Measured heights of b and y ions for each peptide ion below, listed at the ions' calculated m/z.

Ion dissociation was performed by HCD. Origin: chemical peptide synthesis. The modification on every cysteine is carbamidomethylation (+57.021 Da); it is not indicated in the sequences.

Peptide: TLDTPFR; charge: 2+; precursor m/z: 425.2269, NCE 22
215.14 26 b2+
330.17 6 b3+
374.70 1 y6++
419.24 10 y3+
431.21 2 b4+
520.29 17 y4+
635.31 100 y5+
748.40 4 y6+

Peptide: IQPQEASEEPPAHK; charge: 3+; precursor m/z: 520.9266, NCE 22
242.15 20 b2+
275.16 2 y5++
483.24 1 y9++
549.31 6 y5+
660.31 100 y12++
678.36 1 y6+
894.43 1 y8+

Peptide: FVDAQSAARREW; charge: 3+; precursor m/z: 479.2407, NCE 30
247.14 4 b2+
362.17 1 b3+
438.23 1 y7++
502.26 16 y8++
537.78 22 y9++
551.79 3 b10++
595.29 100 y10++
644.82 22 y11++

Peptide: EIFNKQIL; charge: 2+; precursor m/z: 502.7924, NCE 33
132.10 100 y1+
245.19 25 y2+
501.34 42 y4+
615.38 16 y5+
632.34 61 b5+
760.40 80 b6+
762.45 52 y6+
873.48 8 b7+